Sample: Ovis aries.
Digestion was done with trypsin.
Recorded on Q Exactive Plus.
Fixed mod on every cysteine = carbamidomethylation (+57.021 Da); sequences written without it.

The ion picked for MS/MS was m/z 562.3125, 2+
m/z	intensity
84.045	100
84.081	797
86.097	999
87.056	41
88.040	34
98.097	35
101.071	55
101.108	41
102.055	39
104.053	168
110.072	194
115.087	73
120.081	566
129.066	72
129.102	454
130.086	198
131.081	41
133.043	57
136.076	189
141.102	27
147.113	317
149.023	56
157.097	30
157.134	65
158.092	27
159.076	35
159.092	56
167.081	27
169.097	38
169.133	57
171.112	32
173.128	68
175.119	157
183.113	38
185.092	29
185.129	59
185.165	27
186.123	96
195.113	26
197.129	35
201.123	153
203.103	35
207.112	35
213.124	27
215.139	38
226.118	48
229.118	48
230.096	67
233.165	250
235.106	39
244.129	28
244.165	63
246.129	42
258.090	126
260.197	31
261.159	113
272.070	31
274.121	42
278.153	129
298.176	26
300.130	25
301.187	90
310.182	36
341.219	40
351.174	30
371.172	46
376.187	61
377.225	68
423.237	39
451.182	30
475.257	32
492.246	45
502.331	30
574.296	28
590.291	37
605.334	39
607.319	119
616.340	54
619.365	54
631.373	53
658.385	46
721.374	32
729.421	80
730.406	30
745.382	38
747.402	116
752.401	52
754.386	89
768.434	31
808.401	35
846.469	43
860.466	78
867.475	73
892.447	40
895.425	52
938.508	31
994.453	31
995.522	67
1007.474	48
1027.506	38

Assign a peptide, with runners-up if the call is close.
{"KGSVFLDVMK": "confident"}

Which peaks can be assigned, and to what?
{"imm. K-NH3": 84.081, "imm. L/I": 86.097, "imm. D": 88.040, "a1": 101.108, "imm. M": 104.053, "imm. F": 120.081, "y1-H2O": 129.102, "y1-NH3": 130.086, "y1": 147.113, "b2-NH3": 169.097, "b2": 186.123, "int(GSV-H2O)": 226.118, "int(GSV)": 244.129, "y2": 278.153, "int(FLD)": 376.187, "y3": 377.225, "int(VFLD)": 475.257, "y4": 492.246, "y5": 605.334, "b7": 747.402, "y6": 752.401, "b8": 846.469, "y8": 938.508, "y9": 995.522}

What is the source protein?
ATP synthase peripheral stalk subunit b, mitochondrial (JEQ12_006696, A0A836CV66), residues 380 to 389; number of other genes with the same peptide: 1.